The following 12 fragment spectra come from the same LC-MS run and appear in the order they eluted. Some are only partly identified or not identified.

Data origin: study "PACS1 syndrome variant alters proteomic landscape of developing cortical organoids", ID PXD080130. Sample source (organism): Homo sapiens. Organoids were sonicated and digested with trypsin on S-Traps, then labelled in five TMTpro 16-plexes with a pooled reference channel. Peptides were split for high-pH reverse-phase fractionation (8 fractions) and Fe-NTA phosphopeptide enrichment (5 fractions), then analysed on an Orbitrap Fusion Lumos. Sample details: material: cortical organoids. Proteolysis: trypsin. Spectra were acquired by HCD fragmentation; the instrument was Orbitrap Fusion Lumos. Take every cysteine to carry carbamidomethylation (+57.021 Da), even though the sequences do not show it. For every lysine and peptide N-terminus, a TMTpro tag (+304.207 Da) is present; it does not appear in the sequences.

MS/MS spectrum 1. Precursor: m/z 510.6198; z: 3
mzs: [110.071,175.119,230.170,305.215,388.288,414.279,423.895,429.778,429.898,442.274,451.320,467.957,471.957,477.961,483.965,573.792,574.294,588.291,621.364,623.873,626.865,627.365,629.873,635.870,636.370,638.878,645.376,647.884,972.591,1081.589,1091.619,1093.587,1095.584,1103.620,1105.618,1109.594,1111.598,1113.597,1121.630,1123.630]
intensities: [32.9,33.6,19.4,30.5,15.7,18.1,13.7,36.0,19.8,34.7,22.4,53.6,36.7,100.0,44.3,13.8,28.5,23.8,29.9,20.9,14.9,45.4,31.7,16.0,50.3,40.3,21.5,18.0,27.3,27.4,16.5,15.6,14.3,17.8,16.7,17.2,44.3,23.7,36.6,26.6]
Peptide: HS(+79.97)SLKNR, probability 0.70 / HSS(+79.97)LKNR, probability 0.20
The peaks do not settle the modification site.
What each peak is for the leading candidate:
mz,ion
110.071,imm(H)
175.119,y1
305.215,whole tag
414.279,a1
442.274,b1
477.961,p-98^3+

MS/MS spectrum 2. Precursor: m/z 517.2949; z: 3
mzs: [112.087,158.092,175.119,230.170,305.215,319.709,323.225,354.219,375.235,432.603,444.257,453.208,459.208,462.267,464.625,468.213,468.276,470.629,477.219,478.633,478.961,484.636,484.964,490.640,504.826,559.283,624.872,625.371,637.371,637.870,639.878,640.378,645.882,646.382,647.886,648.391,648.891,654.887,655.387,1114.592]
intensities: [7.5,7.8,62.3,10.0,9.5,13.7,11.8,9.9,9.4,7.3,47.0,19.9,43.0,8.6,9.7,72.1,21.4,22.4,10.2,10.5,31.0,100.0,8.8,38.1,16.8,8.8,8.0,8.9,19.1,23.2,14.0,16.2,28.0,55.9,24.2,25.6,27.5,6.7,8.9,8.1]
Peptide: KRDS(+79.97)SLR, probability 0.95
Chemical formula: C50[13C]14H115N16[15N]4O21P
Theoretical neutral mass: 1548.8634 Da
What each peak is:
mz,ion
112.087,imm(R-17)
158.092,y1-17
175.119,y1
305.215,whole tag
375.235,y3
444.257,y4-98
484.636,p-98^3+
504.826,b3^2+
559.283,y5-98

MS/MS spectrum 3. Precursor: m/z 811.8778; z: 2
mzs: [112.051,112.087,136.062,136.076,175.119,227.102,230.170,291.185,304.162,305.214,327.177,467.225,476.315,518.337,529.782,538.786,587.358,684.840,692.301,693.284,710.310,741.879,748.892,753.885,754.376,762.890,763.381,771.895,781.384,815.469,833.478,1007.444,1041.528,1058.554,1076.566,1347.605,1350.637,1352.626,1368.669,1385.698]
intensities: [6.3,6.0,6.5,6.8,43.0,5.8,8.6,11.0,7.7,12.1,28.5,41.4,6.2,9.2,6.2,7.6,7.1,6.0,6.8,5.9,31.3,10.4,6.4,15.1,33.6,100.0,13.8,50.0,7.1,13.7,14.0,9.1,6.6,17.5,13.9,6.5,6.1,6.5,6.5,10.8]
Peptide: GRS(+79.97)IDQDYER, probability 0.99
Chemical formula: C58[13C]7H105N18[15N]2O26P
Theoretical neutral mass: 1621.7422 Da
What each peak is:
mz,ion
112.087,imm(R-17)
136.076,imm(Y)
175.119,y1
304.162,y2
305.214,whole tag
467.225,y3
518.337,b2
529.782,b7-98^2+
587.358,b3-98
692.301,y5-18
693.284,y5-17
710.310,y5
762.890,p-98^2+
815.469,b5-98
1007.444,y8-98
1058.554,b7-98

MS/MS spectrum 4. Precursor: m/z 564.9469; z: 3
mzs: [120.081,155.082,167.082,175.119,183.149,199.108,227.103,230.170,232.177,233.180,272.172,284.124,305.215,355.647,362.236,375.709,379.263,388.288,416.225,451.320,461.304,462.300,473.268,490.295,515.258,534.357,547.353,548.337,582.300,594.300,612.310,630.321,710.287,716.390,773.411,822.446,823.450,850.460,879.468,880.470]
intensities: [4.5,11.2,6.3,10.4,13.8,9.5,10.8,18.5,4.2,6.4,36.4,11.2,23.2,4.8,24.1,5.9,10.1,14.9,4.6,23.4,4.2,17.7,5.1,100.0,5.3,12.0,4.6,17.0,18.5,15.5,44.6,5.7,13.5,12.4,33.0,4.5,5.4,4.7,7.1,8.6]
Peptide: GQPEGPLPSSS(+79.97)PR, probability 0.85 / GQPEGPLPSS(+79.97)SPR, probability 0.05
The peaks do not settle the modification site.
Chemical formula: C63[13C]7H115N18[15N]2O26P
Theoretical neutral mass: 1691.8205 Da
What each peak is for the leading candidate:
mz,ion
155.082,GP internal
175.119,y1
199.108,PE-28 internal
227.103,PE internal
272.172,y2
284.124,PEG internal
305.215,whole tag
355.647,y6^2+
362.236,b1
462.300,a2
473.268,b2-17
490.295,b2
515.258,y5-98
612.310,y6-98
710.287,y6
716.390,b4
773.411,b5
822.446,y8-98
879.468,y9-98

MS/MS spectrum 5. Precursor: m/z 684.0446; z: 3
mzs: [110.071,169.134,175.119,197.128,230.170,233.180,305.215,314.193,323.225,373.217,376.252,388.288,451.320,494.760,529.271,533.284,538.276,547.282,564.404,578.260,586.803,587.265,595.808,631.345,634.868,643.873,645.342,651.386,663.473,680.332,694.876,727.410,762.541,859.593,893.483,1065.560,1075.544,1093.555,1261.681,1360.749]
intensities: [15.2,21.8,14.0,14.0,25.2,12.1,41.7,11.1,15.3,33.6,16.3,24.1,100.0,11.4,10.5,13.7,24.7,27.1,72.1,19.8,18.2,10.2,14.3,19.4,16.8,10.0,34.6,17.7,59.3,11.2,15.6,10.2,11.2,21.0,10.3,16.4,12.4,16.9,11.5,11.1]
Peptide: RTNS(+79.97)SSSSPVVLK, probability 0.65 / RTNSSSSS(+79.97)PVVLK, probability 0.15 / RT(+79.97)NSSSSSPVVLK, probability 0.10
The peaks do not settle the modification site.
What each peak is for the leading candidate:
mz,ion
169.134,PV-28 internal
197.128,PV internal
305.215,whole tag
373.217,b4-98^2+
451.320,y1
547.282,b8-98^2+
564.404,y2
587.265,b8-18^2+
595.808,b9-98^2+
645.342,b10-98^2+
651.386,p-98^3+
663.473,y3
694.876,b11-98^2+
762.541,y4
859.593,y5
1093.555,b8-98

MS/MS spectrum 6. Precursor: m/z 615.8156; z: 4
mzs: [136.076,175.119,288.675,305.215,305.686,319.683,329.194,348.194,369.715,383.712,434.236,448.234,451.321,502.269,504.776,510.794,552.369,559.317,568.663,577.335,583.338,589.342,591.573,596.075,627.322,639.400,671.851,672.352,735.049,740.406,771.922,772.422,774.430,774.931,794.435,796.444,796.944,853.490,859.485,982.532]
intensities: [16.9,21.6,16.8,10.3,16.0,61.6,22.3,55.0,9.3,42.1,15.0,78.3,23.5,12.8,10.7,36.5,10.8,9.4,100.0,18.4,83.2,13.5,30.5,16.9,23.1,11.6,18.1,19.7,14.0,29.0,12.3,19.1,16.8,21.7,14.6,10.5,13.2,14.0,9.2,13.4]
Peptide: RDVYLS(+79.97)PRDDGYSTK, probability 0.75 / RDVY(+79.97)LSPRDDGYSTK, probability 0.15
The peaks do not settle the modification site.
What each peak is for the leading candidate:
mz,ion
136.076,imm(Y)
288.675,b2^2+
305.215,whole tag
448.234,y9^3+
451.321,y1
510.794,b6-98^2+
552.369,y2
559.317,b2-17
639.400,y3
671.851,y9^2+
672.352,y9^2+ 13C
859.485,y5

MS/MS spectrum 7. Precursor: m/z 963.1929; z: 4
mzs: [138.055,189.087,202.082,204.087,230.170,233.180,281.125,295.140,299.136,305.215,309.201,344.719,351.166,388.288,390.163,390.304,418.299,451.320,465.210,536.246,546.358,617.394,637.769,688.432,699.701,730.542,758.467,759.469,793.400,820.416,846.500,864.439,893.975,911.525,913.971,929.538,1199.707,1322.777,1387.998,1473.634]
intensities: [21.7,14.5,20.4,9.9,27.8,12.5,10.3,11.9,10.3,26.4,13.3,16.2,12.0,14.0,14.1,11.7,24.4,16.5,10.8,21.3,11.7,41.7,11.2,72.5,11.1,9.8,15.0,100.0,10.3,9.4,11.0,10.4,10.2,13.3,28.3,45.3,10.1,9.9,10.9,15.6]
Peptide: IQAAAST(+79.97)PTNATAASDANTGDRGQTNNAASASASNST, probability 0.25 / IQAAASTPTNATAASDANTGDRGQTNNAASASASNST(+79.97), probability 0.05 / IQAAASTPTNATAASDANTGDRGQTNNAASASASNS(+79.97)T, probability 0.05
The peaks do not settle the modification site.
What each peak is for the leading candidate:
mz,ion
189.087,y2-18
202.082,SN internal
305.215,whole tag
390.163,y4-18
390.304,a1
418.299,b1
546.358,b2
617.394,b3
688.432,b4
759.469,b5
846.500,b6
929.538,b7-98

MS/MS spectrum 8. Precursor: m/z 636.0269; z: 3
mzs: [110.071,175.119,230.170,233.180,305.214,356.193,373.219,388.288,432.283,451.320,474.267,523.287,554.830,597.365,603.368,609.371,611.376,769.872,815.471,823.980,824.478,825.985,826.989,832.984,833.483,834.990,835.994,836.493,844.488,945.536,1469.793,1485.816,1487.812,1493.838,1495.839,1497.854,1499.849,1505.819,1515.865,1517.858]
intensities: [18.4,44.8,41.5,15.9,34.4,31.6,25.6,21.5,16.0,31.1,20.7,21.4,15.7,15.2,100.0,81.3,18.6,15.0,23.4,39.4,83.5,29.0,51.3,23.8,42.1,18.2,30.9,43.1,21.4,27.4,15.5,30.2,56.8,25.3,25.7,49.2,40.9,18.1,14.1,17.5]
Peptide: GKS(+79.97)TGSLLTPTR, probability 0.99
Chemical formula: C67[13C]14H143N18[15N]4O27P
Theoretical neutral mass: 1905.0582 Da
What each peak is:
mz,ion
175.119,y1
305.214,whole tag
356.193,y3-17
373.219,y3
432.283,b3-98^2+
474.267,y4
523.287,b4-17^2+
554.830,b6-98^2+
603.368,p-98^3+
611.376,b7-98^2+
844.488,y8
945.536,y9

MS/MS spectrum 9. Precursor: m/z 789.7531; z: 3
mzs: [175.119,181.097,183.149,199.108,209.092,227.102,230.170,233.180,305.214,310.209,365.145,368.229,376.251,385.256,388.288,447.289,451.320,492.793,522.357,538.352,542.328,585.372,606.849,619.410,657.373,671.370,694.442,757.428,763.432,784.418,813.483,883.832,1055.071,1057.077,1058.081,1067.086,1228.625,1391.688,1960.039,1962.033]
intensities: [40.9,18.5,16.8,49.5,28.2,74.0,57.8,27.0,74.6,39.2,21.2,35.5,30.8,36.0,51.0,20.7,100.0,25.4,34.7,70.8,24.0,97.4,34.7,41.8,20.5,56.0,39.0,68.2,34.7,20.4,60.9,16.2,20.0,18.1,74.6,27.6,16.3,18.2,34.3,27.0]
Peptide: AAKYS(+79.97)ETDLDTVPLR, probability 0.35 / AAKYSET(+79.97)DLDTVPLR, probability 0.30 / AAKY(+79.97)SETDLDTVPLR, probability 0.20
The peaks do not settle the modification site.
What each peak is for the leading candidate:
mz,ion
175.119,y1
305.214,whole tag
368.229,y3-17
376.251,b1
385.256,y3
447.289,b2
585.372,y5
813.483,y7

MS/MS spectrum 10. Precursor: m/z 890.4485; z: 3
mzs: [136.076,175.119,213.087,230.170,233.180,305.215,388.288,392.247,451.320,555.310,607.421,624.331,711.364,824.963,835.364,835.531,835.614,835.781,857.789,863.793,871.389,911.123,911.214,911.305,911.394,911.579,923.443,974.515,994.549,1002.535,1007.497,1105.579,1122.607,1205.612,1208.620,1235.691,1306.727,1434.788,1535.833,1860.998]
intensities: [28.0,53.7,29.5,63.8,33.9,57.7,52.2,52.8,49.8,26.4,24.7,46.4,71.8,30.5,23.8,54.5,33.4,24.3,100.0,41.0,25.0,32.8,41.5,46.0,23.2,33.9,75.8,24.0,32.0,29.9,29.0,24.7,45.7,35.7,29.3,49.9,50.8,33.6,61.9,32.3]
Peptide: SYS(+79.97)SPDITQAIQEEEKR, probability 0.70 / SYSS(+79.97)PDITQAIQEEEKR, probability 0.25
The peaks do not settle the modification site.
What each peak is for the leading candidate:
mz,ion
136.076,imm(Y)
175.119,y1
213.087,PD internal
305.215,whole tag
392.247,b1
555.310,b2
607.421,y2
624.331,b3-98
711.364,b4-98
824.963,y11^2+
857.789,p-98^3+
923.443,b6-98
974.515,y14^2+
994.549,y5
1105.579,y6-17
1122.607,y6
1235.691,y7
1306.727,y8
1434.788,y9
1535.833,y10
1860.998,y13

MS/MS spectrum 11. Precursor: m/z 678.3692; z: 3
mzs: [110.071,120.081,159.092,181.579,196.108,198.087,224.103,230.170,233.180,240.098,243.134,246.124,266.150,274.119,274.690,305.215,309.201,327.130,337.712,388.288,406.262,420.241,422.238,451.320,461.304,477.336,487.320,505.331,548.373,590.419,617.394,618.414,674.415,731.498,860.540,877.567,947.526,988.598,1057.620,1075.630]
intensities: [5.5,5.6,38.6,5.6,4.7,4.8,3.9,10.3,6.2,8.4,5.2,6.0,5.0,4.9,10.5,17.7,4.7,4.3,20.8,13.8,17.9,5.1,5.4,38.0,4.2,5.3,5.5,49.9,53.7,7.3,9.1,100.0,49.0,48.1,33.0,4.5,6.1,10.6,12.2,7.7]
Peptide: TVIIEQSWGS(+79.97)PK, probability 0.99
Chemical formula: C77[13C]14H148N17[15N]4O28P
Theoretical neutral mass: 2032.0891 Da
What each peak is:
mz,ion
159.092,imm(W)
243.134,IE internal
246.124,SW-28 internal
274.119,SW internal
274.690,y2^2+
305.215,whole tag
309.201,y3-98^2+
337.712,y4-98^2+
406.262,b1
451.320,y1
477.336,a2
487.320,b2-18
505.331,b2
548.373,y2
590.419,a3
617.394,y3-98
618.414,b3
674.415,y4-98
731.498,b4
860.540,b5
947.526,y6-98
988.598,b6
1057.620,b7-18
1075.630,b7

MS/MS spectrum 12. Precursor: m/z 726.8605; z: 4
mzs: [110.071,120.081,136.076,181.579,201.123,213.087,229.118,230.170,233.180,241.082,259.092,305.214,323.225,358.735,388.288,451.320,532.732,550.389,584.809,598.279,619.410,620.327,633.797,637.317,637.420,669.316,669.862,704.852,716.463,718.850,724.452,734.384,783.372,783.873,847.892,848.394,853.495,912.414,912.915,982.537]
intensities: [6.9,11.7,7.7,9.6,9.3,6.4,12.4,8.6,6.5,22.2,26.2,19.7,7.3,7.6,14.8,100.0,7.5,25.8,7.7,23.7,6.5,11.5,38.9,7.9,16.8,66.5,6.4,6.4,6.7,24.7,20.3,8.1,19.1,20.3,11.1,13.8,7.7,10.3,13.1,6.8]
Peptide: RGSM(+15.99)S(+79.97)YLAAVEEEVEESSVK, probability 0.95
Chemical formula: C108[13C]14H201N26[15N]4O46PS
Theoretical neutral mass: 2903.4121 Da
What each peak is:
mz,ion
136.076,imm(Y)
201.123,VE-28 internal
229.118,VE internal
241.082,EE-18 internal
259.092,EE internal
305.214,whole tag
451.320,y1
532.732,b6-18^2+
550.389,y2
584.809,b8-98^2+
598.279,b7^2+
619.410,y3-18
620.327,b9-98^2+
633.797,b8^2+
637.420,y3
669.316,b9^2+
669.862,b10-98^2+
718.850,b10^2+
724.452,y4
783.372,b11^2+
783.873,b11^2+ 13C
847.892,b12^2+
848.394,b12^2+ 13C
853.495,y5
912.414,b13^2+
912.915,b13^2+ 13C
982.537,y6